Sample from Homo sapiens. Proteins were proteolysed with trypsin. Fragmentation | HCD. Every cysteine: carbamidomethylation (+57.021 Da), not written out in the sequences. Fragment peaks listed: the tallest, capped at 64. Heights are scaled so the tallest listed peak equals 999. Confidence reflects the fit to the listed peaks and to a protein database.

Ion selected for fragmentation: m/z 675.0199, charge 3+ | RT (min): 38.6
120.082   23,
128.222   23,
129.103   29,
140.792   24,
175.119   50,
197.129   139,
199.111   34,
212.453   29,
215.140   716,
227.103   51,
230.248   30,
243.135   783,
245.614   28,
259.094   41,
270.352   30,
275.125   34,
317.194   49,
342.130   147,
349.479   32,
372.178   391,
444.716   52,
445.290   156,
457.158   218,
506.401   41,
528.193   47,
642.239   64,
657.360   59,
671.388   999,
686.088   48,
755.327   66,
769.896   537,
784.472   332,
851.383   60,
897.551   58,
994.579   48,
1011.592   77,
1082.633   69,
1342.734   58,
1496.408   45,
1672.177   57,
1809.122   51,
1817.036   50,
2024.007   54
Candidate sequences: {"LEELPEDDANLLPEKAAR": "99%"}
Modifications: none
Formula: C87H143N23O32
Precursor mass error: +5.4 ppm
Share of listed intensity explained: 82%
Source protein: Transmembrane protein 79 (TMEM79, Q9BSE2)
Protein positions: 110-127
Species: Homo sapiens
Residues the ladder does not order: L1-E2, P5-D8, P13-E14
Assigned peaks:
175.119	y1
215.140	a2
227.103	internal PE
243.135	b2
259.094	internal EE
317.194	y3
342.130	internal PED
372.178	b3
445.290	y4
457.158	internal PEDD
528.193	internal PEDDA
642.239	internal PEDDAN
671.388	y6
769.896	y14²⁺
784.472	y7
897.551	y8
994.579	y9-NH3
1011.592	y9
1082.633	y10